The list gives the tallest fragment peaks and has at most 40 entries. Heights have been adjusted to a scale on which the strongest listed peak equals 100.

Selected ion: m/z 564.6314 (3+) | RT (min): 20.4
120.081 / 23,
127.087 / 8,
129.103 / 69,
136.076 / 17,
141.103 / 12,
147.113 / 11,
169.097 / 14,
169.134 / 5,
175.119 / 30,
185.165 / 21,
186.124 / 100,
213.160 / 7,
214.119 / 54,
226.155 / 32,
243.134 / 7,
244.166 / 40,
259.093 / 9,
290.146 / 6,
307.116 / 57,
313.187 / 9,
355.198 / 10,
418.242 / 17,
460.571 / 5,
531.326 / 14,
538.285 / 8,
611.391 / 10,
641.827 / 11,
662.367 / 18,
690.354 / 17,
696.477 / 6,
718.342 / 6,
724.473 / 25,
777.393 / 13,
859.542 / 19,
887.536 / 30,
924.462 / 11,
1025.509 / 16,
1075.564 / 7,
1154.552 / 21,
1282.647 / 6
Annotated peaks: 120.081 (imm. F), 175.119 (y1), 186.124 (a2), 214.119 (b2), 226.155 (int. PK), 290.146 (y2), 313.187 (b3), 355.198 (int. PKE), 418.242 (y3), 460.571 (y11+++), 531.326 (y4), 641.827 (y10++), 662.367 (y5), 690.354 (y11++), 718.342 (int. PKETFD), 777.393 (y6), 924.462 (y7), 1025.509 (y8), 1154.552 (y9), 1282.647 (y10)
Peptide call: NVVPKETFDMIKDR, 99%
Monoisotopic mass: 1690.8712 Da
Precursor error: +0.7 ppm
Intensity explained: 52%
Protein: Uncharacterized protein (NITMOv2_0954, A0A0K2G8V4)
Location: 211-224
Observed mass: 1690.872 Da

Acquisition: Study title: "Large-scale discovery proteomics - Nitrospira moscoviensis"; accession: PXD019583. In terms of species, the sample is from Nitrospira moscoviensis. Conditions of this sample: strain: M-1; genome: NZ_CP011801.1; material: cells; medium: NOB mineral salts medium with nitrite; setting: membrane bioreactor, steady state; extract: membrane protein fraction (DDM solubilised). Digestion: trypsin. Mass spectrometer: Q Exactive.